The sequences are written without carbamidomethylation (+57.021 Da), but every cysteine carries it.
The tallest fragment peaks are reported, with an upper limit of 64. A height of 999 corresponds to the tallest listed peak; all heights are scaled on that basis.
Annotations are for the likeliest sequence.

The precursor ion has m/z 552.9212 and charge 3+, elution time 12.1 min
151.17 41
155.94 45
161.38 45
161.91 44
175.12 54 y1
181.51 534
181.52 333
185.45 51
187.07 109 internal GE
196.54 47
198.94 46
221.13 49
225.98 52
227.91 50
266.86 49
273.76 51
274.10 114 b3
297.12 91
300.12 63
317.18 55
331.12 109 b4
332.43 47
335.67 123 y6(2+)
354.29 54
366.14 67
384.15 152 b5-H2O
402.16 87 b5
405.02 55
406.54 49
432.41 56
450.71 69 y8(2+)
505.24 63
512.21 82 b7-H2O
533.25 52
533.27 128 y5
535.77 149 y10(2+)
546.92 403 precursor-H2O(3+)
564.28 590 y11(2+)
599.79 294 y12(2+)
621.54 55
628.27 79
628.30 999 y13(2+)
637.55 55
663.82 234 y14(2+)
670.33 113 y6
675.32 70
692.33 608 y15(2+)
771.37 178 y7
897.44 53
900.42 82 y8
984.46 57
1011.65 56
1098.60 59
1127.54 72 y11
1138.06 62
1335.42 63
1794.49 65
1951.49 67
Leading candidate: SGEGAGAGGLETHAEASR, probability 99%
Modifications: none; Calculated monoisotopic mass: 1655.7499 Da; Error: -4.9 ppm; Matched intensity: 63%; Organism: Chlamydomonas reinhardtii; Residues the ladder does not order: S1-E3, G9-L10, A14-S17

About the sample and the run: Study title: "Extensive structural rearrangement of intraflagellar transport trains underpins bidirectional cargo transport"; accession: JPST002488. The material is from Chlamydomonas reinhardtii. Recorded for this sample: strain: CC-4422 (dhc1b-3, mt+); genotype: dhc1b-3 temperature-sensitive dynein-2 heavy chain mutant; material: cilia; treatment: 34 °C for 10 hours, in situ DSSO cross-linking; medium: Tris-acetate-phosphate (TAP); extract: DSSO cross-linked peptides, size exclusion chromatography fraction; fraction: SEC A2. Enzyme used for proteolysis: trypsin. For these measurements the instrument was Orbitrap Eclipse.